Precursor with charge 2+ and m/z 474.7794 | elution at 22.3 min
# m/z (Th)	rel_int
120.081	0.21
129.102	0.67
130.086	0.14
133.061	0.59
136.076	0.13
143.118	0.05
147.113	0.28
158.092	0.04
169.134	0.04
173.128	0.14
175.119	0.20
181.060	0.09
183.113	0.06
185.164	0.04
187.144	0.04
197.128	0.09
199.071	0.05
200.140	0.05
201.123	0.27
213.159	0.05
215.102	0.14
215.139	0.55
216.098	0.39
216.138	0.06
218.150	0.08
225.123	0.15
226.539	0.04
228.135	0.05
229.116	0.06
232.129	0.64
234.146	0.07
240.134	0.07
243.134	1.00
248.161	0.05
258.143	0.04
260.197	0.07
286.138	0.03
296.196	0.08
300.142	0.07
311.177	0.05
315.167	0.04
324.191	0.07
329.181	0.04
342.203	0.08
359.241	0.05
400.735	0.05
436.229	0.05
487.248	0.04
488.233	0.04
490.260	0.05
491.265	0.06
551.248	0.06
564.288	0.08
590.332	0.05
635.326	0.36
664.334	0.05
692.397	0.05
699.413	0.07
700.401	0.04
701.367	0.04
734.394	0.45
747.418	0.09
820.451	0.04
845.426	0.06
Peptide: KQVFEVAK (confidence 90%)
Modifications: none
Formula: C44H73N11O12
Precursor mass error: +0.2 ppm
Intensity explained: 21%
Cleavages seen: 4 of 7
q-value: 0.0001
Organism: Fervidobacterium pennivorans
Measured neutral mass: 947.544 Da
Ion assignments: 120.081 (immonium F); 129.102 (y1-H2O); 130.086 (y1-NH3); 147.113 (y1); 200.140 (y2-H2O); 201.123 (y2-NH3); 218.150 (y2); 240.134 (b2-NH3); 692.397 (y6); 820.451 (y7)

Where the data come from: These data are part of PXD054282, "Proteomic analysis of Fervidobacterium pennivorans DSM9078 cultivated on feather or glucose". The sample originates from Fervidobacterium pennivorans DSM 9078. The sample: strain: DSM 9078; genome: CP003260. Enzyme: trypsin. Mass spectrometer used: Orbitrap Exploris 480.